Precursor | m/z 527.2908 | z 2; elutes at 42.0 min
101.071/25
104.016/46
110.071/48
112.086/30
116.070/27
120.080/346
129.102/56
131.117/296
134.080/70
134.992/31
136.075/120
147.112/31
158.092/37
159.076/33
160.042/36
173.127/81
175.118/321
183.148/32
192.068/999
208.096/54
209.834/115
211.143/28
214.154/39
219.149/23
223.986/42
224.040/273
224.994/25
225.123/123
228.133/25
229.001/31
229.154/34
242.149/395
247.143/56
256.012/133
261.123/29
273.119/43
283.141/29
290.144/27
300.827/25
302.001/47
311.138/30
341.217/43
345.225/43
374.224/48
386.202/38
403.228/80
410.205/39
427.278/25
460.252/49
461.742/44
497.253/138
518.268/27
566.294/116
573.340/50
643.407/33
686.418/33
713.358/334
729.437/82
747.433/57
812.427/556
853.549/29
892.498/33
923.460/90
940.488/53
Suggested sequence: LQVFYIDR
Estimated confidence: almost certain, 99%
Modified residues: none
Calculated monoisotopic mass: 1052.5655 Da
Explained intensity: 48%
Neutral mass: 1052.567 Da
Order not fixed by the main ion series: none
Interpreted peaks:
101.071/25 (Q immonium)
104.016/46 (none)
110.071/48 (none)
112.086/30 (R-NH3 immonium)
116.070/27 (none)
120.080/346 (F immonium)
129.102/56 (none)
131.117/296 (none)
134.080/70 (none)
134.992/31 (none)
136.075/120 (Y immonium)
147.112/31 (none)
158.092/37 (y1-NH3)
159.076/33 (none)
160.042/36 (none)
173.127/81 (none)
175.118/321 (y1)
183.148/32 (none)
192.068/999 (none)
208.096/54 (none)
209.834/115 (none)
211.143/28 (none)
214.154/39 (a2)
219.149/23 (int VF-CO)
223.986/42 (none)
224.040/273 (none)
224.994/25 (none)
225.123/123 (b2-NH3)
228.133/25 (int QV)
229.001/31 (none)
229.154/34 (none)
242.149/395 (b2)
247.143/56 (int VF)
256.012/133 (none)
261.123/29 (none)
273.119/43 (y2-NH3)
283.141/29 (int FY-CO)
290.144/27 (y2)
300.827/25 (none)
302.001/47 (none)
311.138/30 (int FY)
341.217/43 (b3)
345.225/43 (none)
374.224/48 (none)
386.202/38 (y3-NH3)
403.228/80 (y3)
410.205/39 (int VFY)
427.278/25 (none)
460.252/49 (none)
461.742/44 (y7-H2O++)
497.253/138 (none)
518.268/27 (none)
566.294/116 (y4)
573.340/50 (none)
643.407/33 (none)
686.418/33 (none)
713.358/334 (y5)
729.437/82 (none)
747.433/57 (none)
812.427/556 (y6)
853.549/29 (none)
892.498/33 (none)
923.460/90 (y7-NH3)
940.488/53 (y7)

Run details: Proteins were subjected to digestion with trypsin. The mass spectrometer was Q Exactive HF.